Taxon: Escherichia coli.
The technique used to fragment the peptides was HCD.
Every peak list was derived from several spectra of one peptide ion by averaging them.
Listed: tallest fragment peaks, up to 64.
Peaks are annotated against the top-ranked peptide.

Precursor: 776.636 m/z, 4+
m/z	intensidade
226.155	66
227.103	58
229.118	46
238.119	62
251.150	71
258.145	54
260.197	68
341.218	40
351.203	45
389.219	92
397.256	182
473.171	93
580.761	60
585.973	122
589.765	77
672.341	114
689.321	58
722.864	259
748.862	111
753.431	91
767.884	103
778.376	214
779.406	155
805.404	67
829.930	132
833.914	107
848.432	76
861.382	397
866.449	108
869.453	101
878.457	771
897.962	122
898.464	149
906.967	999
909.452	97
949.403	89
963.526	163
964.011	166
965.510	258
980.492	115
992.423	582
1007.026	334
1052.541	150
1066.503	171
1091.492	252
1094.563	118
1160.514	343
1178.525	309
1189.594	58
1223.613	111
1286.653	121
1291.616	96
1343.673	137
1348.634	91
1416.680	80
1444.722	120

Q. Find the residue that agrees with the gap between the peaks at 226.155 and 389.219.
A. Gap 163.064: tyrosine (Y), residue mass 163.063.

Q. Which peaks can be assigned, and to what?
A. 260.197 = y2 +IK; 397.256 = y3 +H; 753.431 = y6 +EQV; 965.510 = y8 +PD; 1052.541 = y9 +S; 1189.594 = y10 +H; 1286.653 = y11 +P; 1343.673 = y12 +G; 672.341 = y12++; 1444.722 = y13 +T; 722.864 = y13++; 779.406 = y14++ +I; 829.930 = y15++ +T; 878.457 = y16++ +P; 585.973 = y16+++; 906.967 = y17++ +G; 1007.026 = y19++ +SI; 226.155 = b2 +KP; 389.219 = b3 +Y; 861.382 = b7; 992.423 = b8 +M; 1091.492 = b9 +V; 1178.525 = b10 +S; 589.765 = b10++; 1291.616 = b11 +I; 1348.634 = b12 +G; 909.452 = b17++; 869.453 = y16-H2O++; 897.962 = y17-H2O++; 1160.514 = b10-H2O; 580.761 = b10-H2O++; 227.103 = int PE; 251.150 = int HI; 258.145 = int SIG; 473.171 = int PEMD; 898.464 = y17-H2O++ isotope

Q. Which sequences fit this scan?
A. KPYPEMDMVSIGPTITGPHSPDEQVHIK (confident)

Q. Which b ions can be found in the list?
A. b2, b3, b7, b8, b9, b10, b11, b12 and b17.

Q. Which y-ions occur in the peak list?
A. y2, y3, y6, y8, y9, y10, y11, y12, y13, y14, y15, y16, y17 and y19.